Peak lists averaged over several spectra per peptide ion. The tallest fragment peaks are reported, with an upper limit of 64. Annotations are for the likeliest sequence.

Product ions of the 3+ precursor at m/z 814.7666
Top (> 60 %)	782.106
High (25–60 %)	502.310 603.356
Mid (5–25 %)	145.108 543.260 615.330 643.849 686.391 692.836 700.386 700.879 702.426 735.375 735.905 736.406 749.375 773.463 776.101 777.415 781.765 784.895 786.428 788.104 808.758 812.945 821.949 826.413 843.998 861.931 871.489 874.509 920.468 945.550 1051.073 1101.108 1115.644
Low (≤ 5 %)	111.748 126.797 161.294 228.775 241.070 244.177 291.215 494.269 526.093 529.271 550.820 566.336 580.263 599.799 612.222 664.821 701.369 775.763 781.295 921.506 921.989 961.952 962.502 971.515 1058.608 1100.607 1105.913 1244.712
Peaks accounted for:
145.11 intact tag
244.18 b1
291.22 y1
494.27 b7-H3PO4^2
502.31 y3
529.27 b4-H3PO4
543.26 b7^2
550.82 b8-H3PO4^2
599.80 b8^2
603.36 y4
615.33 b9-H3PO4^2
643.85 b10-H3PO4^2
692.84 b10^2
700.39 b11-H3PO4^2
700.88 b11-H3PO4^2 13C
701.37 b11-H3PO4^2 13C2
702.43 y5
735.91 b12-H3PO4^2
736.41 b12-H3PO4^2 13C
749.38 b11^2
773.46 y6
782.11 prec-H3PO4^3
784.90 b12^2
786.43 b13-H3PO4^2
808.76 prec-H2O^3
821.95 b14-H3PO4^2
826.41 b13-H2O^2
844.00 y14^2
861.93 b14-H2O^2
871.49 b15-H3PO4^2
874.51 y7
920.47 b15^2
945.55 y8
1051.07 y18-H3PO4^2
1100.61 b8-H3PO4
1115.64 y10
1244.71 y11
Candidates, best first:
  (itraq4)-VSES(ph)EGK(itraq4)LEGLATAVTPNK(itraq4) (prob. 60%)
  (itraq4)-VS(ph)ESEGK(itraq4)LEGLATAVTPNK(itraq4) (prob. 35%)
These differ only in where the modification sits.
Taxon: Mus musculus

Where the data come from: The biological source of the sample is Mus musculus. MS/MS fragmentation: HCD.